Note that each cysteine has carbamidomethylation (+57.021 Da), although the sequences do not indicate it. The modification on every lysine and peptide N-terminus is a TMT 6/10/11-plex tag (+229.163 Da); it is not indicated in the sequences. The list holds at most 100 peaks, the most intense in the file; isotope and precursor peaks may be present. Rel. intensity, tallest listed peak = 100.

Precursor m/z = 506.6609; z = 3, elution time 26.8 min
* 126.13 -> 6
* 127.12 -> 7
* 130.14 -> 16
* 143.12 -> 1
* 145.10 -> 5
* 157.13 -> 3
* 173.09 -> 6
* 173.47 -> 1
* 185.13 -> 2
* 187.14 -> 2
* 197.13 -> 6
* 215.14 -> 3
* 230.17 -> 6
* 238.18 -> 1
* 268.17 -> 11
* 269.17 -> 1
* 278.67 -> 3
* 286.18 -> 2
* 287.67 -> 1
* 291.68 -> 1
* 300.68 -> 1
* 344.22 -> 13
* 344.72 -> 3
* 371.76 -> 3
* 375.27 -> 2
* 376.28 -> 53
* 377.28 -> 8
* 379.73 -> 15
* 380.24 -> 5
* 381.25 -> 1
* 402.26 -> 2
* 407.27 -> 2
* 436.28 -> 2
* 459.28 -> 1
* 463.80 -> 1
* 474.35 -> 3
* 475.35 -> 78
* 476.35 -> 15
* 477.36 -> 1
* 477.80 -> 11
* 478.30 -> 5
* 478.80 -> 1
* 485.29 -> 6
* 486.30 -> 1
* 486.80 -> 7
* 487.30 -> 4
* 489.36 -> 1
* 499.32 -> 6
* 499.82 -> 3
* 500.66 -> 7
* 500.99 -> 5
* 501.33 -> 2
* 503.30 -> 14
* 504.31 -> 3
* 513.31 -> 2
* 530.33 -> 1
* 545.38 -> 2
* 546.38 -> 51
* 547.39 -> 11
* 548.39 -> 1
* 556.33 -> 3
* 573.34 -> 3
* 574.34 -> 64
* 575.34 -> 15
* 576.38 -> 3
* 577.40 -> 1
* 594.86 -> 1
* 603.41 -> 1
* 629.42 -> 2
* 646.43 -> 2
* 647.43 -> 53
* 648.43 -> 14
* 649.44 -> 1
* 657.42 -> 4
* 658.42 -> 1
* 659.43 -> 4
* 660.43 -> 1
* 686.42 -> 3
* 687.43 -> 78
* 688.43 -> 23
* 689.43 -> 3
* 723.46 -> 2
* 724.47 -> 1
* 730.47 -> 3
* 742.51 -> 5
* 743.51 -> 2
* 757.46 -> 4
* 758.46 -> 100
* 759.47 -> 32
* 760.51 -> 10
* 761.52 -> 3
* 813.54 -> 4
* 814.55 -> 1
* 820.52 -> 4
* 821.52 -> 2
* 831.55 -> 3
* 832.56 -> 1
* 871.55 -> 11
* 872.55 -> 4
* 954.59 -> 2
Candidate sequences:
1. TATALALTAVK, probability 99%
Modifications: only the fixed ones
Theoretical neutral mass: 1516.9594 Da
Precursor error: +1.0 ppm
Share of listed intensity explained: 84%
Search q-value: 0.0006
Order not fixed by the main ion series: T1-A2
Interpreted peaks:
  376.28 y1
  475.35 y2
  238.18 y2++
  546.38 y3
  647.43 y4
  831.55 y6
  402.26 b2
  503.30 b3
  574.34 b4
  687.43 b5
  758.46 b6
  871.55 b7
  629.42 y4-H2O
  742.51 y5-H2O
  371.76 y5-H2O++
  813.54 y6-H2O
  407.27 y6-H2O++
  485.29 b3-H2O
  556.33 b4-H2O
  954.59 b8-H2O
  659.43 a5
  730.47 a6
  500.66 precursor-H2O+++
  145.10 int. AT-CO
  157.13 int. AL-CO
  173.09 int. AT
  185.13 int. AL
  187.14 int. LT-CO
  197.13 int. LT-H2O
  215.14 int. LT
  268.17 int. TAL-H2O
  286.18 int. TAL
  230.17 whole tag
  126.13 tag reporter
  127.12 tag reporter
  130.14 tag reporter
  269.17 int. TAL-H2O 13C
  377.28 y1 13C
  476.35 y2 13C
  486.30 b3-H2O 13C
  500.99 precursor-H2O+++ 13C
  501.33 precursor-H2O+++ 13C2
  504.31 b3 13C
  547.39 y3 13C
  548.39 y3 13C2
  575.34 b4 13C
  648.43 y4 13C
  649.44 y4 13C2
  660.43 a5 13C
  688.43 b5 13C
  689.43 b5 13C2
  743.51 y5-H2O 13C
  759.47 b6 13C
  872.55 b7 13C

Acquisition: Derived from Chlamydomonas reinhardtii. Cells grown in TAP or nitrogen-free TAP under continuous light at 25 °C; extracellular vesicles isolated from culture medium and proteins analysed by LC-MS/MS on an Orbitrap Fusion. Conditions of this sample: material: extracellular vesicles from culture medium. Digest: trypsin. Data were collected with HCD fragmentation on Orbitrap Fusion.